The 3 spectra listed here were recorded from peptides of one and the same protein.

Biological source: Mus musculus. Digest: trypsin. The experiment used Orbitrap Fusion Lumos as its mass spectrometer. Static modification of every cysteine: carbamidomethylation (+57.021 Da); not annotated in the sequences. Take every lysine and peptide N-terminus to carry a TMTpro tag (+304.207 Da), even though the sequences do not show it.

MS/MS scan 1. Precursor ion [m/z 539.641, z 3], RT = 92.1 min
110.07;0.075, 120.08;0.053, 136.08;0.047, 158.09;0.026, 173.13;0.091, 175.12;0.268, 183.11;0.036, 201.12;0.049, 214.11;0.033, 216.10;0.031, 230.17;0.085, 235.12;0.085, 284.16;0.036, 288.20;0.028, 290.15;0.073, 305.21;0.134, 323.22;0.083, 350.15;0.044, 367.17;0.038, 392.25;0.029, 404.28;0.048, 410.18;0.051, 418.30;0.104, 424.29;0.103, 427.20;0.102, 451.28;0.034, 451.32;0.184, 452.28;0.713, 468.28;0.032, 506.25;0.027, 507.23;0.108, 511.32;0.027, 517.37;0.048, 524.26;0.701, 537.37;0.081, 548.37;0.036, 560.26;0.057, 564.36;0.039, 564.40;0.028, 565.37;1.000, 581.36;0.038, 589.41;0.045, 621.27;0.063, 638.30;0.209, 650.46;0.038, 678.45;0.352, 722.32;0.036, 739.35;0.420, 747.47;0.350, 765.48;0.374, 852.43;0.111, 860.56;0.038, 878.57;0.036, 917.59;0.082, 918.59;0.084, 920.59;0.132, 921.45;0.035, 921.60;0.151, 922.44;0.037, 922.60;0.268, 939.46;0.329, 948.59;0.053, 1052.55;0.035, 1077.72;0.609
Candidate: FLISLTNPHDR - near certain
Peak assignments: imm. H = 110.07, imm. F = 120.08, y1-17 = 158.09, int IS-28 = 173.13, y1 = 175.12, int IS-18 = 183.11, int IS = 201.12, y3^2 = 214.11, int TN = 216.10, int PH = 235.12, y2 = 290.15, tag ion = 305.21, int PHD = 350.15, y3-17 = 410.18, a1 = 424.29, y3 = 427.20, b1 = 452.28, y4-18 = 506.25, y4-17 = 507.23, y4 = 524.26, a2 = 537.37, b2 = 565.37, y5-17 = 621.27, y5 = 638.30, a3 = 650.46, b3 = 678.45, y6-17 = 722.32, y6 = 739.35, b4-18 = 747.47, b4 = 765.48, y7 = 852.43, b5-18 = 860.56, b5 = 878.57, y8-18 = 921.45, y8-17 = 922.44, y8 = 939.46, y9 = 1052.55

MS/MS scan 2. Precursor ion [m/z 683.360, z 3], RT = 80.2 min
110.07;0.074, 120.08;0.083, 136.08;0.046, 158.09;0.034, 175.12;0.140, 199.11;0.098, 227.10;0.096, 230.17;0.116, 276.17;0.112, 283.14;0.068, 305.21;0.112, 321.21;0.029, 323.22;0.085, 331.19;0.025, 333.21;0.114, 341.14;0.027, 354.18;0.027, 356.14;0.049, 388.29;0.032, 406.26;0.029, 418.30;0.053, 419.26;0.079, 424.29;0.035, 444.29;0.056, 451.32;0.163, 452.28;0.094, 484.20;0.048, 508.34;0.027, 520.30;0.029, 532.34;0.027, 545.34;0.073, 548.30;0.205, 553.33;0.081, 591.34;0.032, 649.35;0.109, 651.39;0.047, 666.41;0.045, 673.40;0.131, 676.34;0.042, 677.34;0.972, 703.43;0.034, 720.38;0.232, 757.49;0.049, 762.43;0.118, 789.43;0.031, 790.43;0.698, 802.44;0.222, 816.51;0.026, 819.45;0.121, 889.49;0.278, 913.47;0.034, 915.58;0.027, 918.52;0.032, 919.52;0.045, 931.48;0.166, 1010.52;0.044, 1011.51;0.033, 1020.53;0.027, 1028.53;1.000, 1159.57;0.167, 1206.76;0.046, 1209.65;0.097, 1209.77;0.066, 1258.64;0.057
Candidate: NEEIVMPEEQTGLVR - near certain
Peak assignments: y1-17 = 158.09, y1 = 175.12, int PE-28 = 199.11, int PE = 227.10, tag ion = 305.21, int PEE = 356.14, b1 = 419.26, y4 = 444.29, int PEEQ = 484.20, a2 = 520.30, y5 = 545.34, b2 = 548.30, a3 = 649.35, y6 = 673.40, b3 = 677.34, a4 = 762.43, b4 = 790.43, y7 = 802.44, b5 = 889.49, y8-18 = 913.47, y8 = 931.48, y9-18 = 1010.52, y9-17 = 1011.51, b6 = 1020.53, y9 = 1028.53, y10 = 1159.57, y11 = 1258.64

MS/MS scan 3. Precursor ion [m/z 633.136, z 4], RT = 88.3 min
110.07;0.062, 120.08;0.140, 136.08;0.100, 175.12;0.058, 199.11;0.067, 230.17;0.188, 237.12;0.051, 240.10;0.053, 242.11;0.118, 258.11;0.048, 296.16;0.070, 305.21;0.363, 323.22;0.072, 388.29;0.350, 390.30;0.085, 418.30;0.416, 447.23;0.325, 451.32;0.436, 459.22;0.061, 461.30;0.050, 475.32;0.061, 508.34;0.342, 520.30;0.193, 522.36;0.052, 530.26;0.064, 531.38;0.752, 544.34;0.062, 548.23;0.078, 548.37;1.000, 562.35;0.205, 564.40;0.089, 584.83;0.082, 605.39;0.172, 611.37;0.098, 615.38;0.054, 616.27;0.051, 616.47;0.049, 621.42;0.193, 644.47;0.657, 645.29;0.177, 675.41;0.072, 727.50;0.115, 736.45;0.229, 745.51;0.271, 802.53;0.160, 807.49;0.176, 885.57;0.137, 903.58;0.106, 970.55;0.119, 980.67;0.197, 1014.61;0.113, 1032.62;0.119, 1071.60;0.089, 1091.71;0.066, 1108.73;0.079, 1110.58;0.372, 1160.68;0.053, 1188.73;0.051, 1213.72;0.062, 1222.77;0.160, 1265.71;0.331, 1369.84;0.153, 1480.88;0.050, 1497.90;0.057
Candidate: LLITGTEQFNQKPK - near certain
Peak assignments: imm. F = 120.08, int EQ-18 = 240.10, int EQ = 258.11, tag ion = 305.21, a1 = 390.30, b1 = 418.30, y1 = 451.32, b2 = 531.38, y2 = 548.37, a3 = 616.47, b3 = 644.47, int NQK = 675.41, b4-18 = 727.50, b4 = 745.51, b5 = 802.53, b6-18 = 885.57, b6 = 903.58, y3 = 980.67, b7-18 = 1014.61, b7 = 1032.62, y4-17 = 1091.71, y4 = 1108.73, b8 = 1160.68, y5 = 1222.77, y6 = 1369.84, y7-17 = 1480.88, y7 = 1497.90

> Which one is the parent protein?
Golgi-specific brefeldin A-resistance guanine nucleotide exchange factor 1 (Gbf1, Q6DFZ1).